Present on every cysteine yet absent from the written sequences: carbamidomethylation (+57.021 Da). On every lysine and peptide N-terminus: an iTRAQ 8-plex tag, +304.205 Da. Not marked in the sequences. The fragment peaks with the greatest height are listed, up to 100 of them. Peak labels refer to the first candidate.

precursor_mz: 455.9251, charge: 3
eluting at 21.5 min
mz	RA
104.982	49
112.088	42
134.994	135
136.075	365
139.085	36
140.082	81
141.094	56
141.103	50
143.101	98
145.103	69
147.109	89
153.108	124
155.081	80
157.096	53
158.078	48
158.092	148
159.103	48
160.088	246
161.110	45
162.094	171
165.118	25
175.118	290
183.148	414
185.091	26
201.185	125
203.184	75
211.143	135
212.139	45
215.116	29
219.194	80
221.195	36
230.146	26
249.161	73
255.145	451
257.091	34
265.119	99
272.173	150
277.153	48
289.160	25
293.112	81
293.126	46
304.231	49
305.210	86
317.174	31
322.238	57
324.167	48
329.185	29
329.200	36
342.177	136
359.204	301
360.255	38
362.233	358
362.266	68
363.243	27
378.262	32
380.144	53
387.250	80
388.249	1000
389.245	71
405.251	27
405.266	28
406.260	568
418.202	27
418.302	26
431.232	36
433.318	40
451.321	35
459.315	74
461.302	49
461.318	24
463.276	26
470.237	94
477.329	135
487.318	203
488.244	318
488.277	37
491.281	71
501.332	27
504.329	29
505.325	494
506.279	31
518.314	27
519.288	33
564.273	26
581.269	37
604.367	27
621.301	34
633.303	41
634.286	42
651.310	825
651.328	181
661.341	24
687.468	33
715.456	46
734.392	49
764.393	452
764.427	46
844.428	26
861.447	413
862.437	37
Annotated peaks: y1 +R = 175.118, y2 +P = 272.173, y3 +S = 359.204, y4 +E = 488.244, y5 +Y = 651.310, y6 +L = 764.393, y7 +P = 861.447, y7^2 = 431.232, b1 +T = 406.260, b2 +V = 505.325, b4 +PL = 715.456, y1-NH3 = 158.092, y2-NH3 = 255.145, y3-NH3 = 342.177, y4-H2O = 470.237, y5-H2O = 633.303, y5-NH3 = 634.286, y7-NH3 = 844.428, b2-H2O = 487.318, a1 = 378.262, a2 = 477.329, a4 = 687.468, internal-SP-CO = 157.096, internal-PL-CO = 183.148, internal-SP = 185.091, internal-PL = 211.143, internal-LY-CO = 249.161, internal-YE-CO = 265.119, internal-LY = 277.153, internal-YE = 293.112, internal-YES = 380.144, imm(R-NH3) = 112.088, imm(Y) = 136.075, whole tag = 305.210
Top hit: TVPLYESPR
Estimated probability: 0.99
Modifications: only the fixed ones | Mass error: -5.3 ppm | Matched intensity: 58% | Bonds covered: 8 of 8 | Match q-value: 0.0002 | Source protein: DNA damage-binding protein 1 (Ddb1, Q3U1J4) | Protein's organism: Mus musculus

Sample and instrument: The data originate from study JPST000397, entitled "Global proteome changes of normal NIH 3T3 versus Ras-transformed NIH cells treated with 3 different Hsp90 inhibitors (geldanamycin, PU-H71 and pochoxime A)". Source organism: Mus musculus. Sample details: material: cultured fibroblast cells; time: 24 h treatment; medium: DMEM with 10% fetal bovine serum; mixed in run: normal NIH-3T3 and Ras-transformed NIH-3T3 cells treated with vehicle (DMSO), geldanamycin, PU-H71 or pochoxime A. Enzymatic digestion was performed using trypsin. Mass spectrometer: TripleTOF 5600.